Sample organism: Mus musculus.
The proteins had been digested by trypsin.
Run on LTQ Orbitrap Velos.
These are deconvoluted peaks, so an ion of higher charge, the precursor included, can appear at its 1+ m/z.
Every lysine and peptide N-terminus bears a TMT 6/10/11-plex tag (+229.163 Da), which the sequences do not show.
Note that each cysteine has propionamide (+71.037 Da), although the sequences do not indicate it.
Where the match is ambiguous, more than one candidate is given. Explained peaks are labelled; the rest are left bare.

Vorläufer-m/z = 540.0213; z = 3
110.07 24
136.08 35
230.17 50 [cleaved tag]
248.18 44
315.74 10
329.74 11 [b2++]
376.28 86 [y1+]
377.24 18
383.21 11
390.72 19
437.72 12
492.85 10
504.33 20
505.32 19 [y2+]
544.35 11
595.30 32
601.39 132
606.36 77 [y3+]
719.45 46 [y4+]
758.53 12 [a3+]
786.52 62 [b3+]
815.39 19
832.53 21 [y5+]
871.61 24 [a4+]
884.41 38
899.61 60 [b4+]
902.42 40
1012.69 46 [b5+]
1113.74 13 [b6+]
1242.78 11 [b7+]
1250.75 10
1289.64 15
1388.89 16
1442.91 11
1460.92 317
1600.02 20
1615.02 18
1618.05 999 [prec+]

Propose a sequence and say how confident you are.
KAQIITEK
Probability correct: 0.99
Other possibilities: none